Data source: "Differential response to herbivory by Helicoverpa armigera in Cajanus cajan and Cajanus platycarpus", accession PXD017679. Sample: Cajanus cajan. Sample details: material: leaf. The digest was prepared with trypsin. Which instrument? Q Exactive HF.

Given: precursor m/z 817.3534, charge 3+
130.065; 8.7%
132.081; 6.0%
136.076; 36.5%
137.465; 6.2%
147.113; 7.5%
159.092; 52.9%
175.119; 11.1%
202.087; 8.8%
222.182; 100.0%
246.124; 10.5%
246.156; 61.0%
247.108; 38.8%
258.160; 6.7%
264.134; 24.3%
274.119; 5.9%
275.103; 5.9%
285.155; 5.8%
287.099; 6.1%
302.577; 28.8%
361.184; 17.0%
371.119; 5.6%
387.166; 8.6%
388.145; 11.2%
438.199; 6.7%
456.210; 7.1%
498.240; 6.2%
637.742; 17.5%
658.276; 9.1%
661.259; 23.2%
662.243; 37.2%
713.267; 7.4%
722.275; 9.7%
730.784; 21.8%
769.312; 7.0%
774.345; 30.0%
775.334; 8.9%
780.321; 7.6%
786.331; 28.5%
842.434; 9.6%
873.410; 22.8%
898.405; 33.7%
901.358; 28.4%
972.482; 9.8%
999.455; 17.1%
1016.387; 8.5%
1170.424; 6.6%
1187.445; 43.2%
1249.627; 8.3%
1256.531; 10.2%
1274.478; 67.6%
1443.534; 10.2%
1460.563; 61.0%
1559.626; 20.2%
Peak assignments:
175.119	y1 +R
246.156	y2 +A
361.184	y3 +D
498.240	y4 +H
658.276	y5 +C[Carbamidomethyl]
786.331	y6 +Q
901.358	y7 +D
1016.387	y8 +D
1187.445	y10 +GN
1274.478	y11 +S
637.742	y11++
1460.563	y12 +W
730.784	y12++
1559.626	y13 +V
780.321	y13++
769.312	y6-NH3
1170.424	y10-NH3
1443.534	y12-NH3
722.275	y12-NH3++
274.119	b2-H2O
275.103	b2-NH3
661.259	b6-H2O
662.243	b6-NH3
774.345	b7-H2O
775.334	b7-NH3
873.410	b8-H2O
972.482	b9-H2O
264.134	a2
285.155	internal NGI
287.099	internal DNG
388.145	internal TDNG
136.076	immonium Y
159.092	immonium W
Candidate: QYTDNGIVVWSGNDDQC[Carbamidomethyl]HDAR (prob. 0.99)
Modifications: carbamidomethylation on C17; Error: +1.3 ppm; Matched intensity: 68%; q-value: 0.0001; Protein's organism: Cajanus cajan; Measured neutral mass: 2449.038 Da